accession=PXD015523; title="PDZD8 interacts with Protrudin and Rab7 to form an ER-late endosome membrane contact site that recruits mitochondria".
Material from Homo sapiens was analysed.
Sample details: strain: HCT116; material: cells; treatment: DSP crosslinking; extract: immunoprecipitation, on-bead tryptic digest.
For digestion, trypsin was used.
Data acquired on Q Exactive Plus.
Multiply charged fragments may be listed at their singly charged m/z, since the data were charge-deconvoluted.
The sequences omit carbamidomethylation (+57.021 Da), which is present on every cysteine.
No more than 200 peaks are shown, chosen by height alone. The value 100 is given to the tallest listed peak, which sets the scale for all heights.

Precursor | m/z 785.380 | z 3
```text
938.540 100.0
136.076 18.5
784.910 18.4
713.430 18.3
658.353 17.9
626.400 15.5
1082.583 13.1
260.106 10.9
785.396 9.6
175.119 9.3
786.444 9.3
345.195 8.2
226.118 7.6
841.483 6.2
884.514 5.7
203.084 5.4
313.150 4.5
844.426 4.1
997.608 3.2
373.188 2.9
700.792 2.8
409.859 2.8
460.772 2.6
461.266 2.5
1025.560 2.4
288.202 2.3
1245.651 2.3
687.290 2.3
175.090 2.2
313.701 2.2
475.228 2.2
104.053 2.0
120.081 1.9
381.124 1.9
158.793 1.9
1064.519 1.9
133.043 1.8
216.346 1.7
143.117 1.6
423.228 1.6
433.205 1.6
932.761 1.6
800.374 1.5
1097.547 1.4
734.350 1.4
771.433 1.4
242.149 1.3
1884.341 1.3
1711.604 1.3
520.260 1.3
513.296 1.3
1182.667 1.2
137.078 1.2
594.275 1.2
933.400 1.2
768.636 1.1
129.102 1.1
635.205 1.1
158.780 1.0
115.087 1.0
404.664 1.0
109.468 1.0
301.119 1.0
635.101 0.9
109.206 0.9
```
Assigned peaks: immonium M 104.053, immonium F 120.081, immonium C(cam) 133.043, immonium Y 136.076, immonium Y iso1 137.078, a2 175.090, y1 175.119, b2 203.084, PQ internal 226.118, QL internal 242.149, b3 260.106, y2 288.202, SPQ internal 313.150, y5 2+ 313.701, a4 345.195, b4 373.188, CYG internal 381.124, GIFD internal 433.205, y8-H2O 2+ 460.772, y8-NH3 2+ 461.266, y9 2+ 513.296, b5 520.260, y5 626.400, y6 713.430, b7 734.350, y7 841.483, y8 938.540, y9 1025.560, y10 1082.583, y11 1245.651
Interpretation: MAGIFDVNTCYGSPQSPQLIR
Certainty: firm, 99%
Alternative assignments: none found
Modifications: only the fixed ones; Formula: C102H160N28O32S2; Calculated monoisotopic mass: 2353.1195 Da; Matched intensity: 70%; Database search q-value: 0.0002; From protein: Nucleoporin NDC1 (NDC1, Q9BTX1); Residues: 459-479; Organism: Homo sapiens; Order taken from the database: M1-A2, D6-V7, N8-C10, P17-L19